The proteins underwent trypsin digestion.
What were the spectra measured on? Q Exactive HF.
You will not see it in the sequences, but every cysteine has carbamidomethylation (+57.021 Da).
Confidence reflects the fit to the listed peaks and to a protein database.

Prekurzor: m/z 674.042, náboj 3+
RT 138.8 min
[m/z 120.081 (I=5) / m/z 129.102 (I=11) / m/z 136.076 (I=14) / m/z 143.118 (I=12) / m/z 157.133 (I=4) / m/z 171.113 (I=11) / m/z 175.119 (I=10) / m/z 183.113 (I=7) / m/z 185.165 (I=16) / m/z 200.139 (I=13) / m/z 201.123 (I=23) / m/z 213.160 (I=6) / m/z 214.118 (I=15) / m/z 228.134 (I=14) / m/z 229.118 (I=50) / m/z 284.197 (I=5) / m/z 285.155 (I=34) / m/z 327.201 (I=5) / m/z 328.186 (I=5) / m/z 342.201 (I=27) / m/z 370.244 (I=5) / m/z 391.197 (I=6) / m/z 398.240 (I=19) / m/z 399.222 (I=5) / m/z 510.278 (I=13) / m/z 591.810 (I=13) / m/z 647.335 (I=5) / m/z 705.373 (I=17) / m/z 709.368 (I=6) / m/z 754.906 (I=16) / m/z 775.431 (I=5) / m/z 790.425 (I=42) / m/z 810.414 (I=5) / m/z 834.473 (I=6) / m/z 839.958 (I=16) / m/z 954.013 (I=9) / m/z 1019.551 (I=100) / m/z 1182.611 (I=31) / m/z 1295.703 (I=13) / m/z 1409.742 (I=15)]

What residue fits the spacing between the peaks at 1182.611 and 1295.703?
Delta = 113.092; match: leucine or isoleucine (L/I) (residue mass 113.084).

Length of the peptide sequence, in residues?
17 residues in total.

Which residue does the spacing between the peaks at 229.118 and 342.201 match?
The gap equals 113.083 and corresponds to leucine or isoleucine (L/I), which has a residue mass of 113.084.

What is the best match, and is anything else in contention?
IDLVAVNLYPFKETIER (prob. 99%)

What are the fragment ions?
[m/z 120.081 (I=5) imm(F) / m/z 129.102 (I=11) none / m/z 136.076 (I=14) imm(Y) / m/z 143.118 (I=12) internal-VA-CO / m/z 157.133 (I=4) none / m/z 171.113 (I=11) internal-VA / m/z 175.119 (I=10) y1 / m/z 183.113 (I=7) none / m/z 185.165 (I=16) internal-LV-CO / m/z 200.139 (I=13) internal-NL-CO / m/z 201.123 (I=23) a2 / m/z 213.160 (I=6) internal-LV / m/z 214.118 (I=15) internal-VN / m/z 228.134 (I=14) internal-NL / m/z 229.118 (I=50) b2 / m/z 284.197 (I=5) internal-LVA / m/z 285.155 (I=34) internal-AVN / m/z 327.201 (I=5) internal-VNL / m/z 328.186 (I=5) internal-DLV / m/z 342.201 (I=27) b3 / m/z 370.244 (I=5) none / m/z 391.197 (I=6) internal-NLY / m/z 398.240 (I=19) internal-AVNL / m/z 399.222 (I=5) internal-DLVA / m/z 510.278 (I=13) y8++ / m/z 591.810 (I=13) y9++ / m/z 647.335 (I=5) y5 / m/z 705.373 (I=17) y11++ / m/z 709.368 (I=6) none / m/z 754.906 (I=16) y12++ / m/z 775.431 (I=5) y6 / m/z 790.425 (I=42) y13++ / m/z 810.414 (I=5) none / m/z 834.473 (I=6) none / m/z 839.958 (I=16) y14++ / m/z 954.013 (I=9) y16++ / m/z 1019.551 (I=100) y8 / m/z 1182.611 (I=31) y9 / m/z 1295.703 (I=13) y10 / m/z 1409.742 (I=15) y11]

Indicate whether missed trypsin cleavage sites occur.
Yes: after K12 (1 in all).

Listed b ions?
b2 and b3.

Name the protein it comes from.
Bifunctional purine biosynthesis protein PurH (purH, B9L973, Nautilia profundicola), residues 91 to 107.